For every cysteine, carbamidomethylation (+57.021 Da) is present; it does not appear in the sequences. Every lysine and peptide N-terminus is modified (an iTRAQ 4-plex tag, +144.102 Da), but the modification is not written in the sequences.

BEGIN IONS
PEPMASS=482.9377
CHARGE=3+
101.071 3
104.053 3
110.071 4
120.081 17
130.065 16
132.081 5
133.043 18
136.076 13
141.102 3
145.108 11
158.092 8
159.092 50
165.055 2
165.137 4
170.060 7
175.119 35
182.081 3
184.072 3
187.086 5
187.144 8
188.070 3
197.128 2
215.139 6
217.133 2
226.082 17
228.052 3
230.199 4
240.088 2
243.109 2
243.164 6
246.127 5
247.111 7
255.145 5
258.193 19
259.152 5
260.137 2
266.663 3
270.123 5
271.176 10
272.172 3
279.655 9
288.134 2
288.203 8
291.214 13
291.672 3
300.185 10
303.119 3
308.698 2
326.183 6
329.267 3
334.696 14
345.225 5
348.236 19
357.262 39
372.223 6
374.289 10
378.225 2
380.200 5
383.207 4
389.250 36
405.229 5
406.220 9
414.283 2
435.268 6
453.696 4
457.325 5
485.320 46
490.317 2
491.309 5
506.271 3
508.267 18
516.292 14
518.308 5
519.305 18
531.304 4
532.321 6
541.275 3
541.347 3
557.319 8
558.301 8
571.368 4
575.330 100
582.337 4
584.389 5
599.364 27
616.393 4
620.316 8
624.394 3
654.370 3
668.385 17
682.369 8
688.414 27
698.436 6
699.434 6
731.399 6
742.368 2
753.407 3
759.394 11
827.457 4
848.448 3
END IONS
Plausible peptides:
1. LVQNCLWTLR 99%
Mods: only the fixed ones | Elemental formula: C62[13C]3H107N18[15N]O16S | Monoisotopic mass: 1445.7935 Da | Mass error: -1.5 ppm | Explained intensity: 56% | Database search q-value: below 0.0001 | Precursor neutral mass: 1445.791 Da
Matched peaks:
175.119,y1 +R
288.203,y2 +L
389.250,y3 +T
575.330,y4 +W
688.414,y5 +L
848.448,y6 +C
258.193,b1 +L
357.262,b2 +V
485.320,b3 +Q
599.364,b4 +N
759.394,b5 +C
158.092,y1-NH3
271.176,y2-NH3
372.223,y3-NH3
557.319,y4-H2O
558.301,y4-NH3
279.655,y4-NH3^2
582.337,b4-NH3
742.368,b5-NH3
230.199,a1
329.267,a2
457.325,a3
571.368,a4
731.399,a5
187.144,int. TL-CO
197.128,int. TL-H2O
215.139,int. TL
243.109,int. QN
260.137,int. WT-CO
270.123,int. WT-H2O
288.134,int. WT
101.071,imm Q
133.043,imm C(cam)
159.092,imm W
145.108,intact tag

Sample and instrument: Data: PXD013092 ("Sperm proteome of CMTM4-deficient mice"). This one is from Mus musculus. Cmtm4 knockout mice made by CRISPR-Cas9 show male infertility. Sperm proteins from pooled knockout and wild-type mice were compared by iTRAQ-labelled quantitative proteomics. Conditions of this sample: material: sperm; itraq mix: Cmtm4 knockout and wild type. Proteolysis: trypsin. Measured on Q Exactive.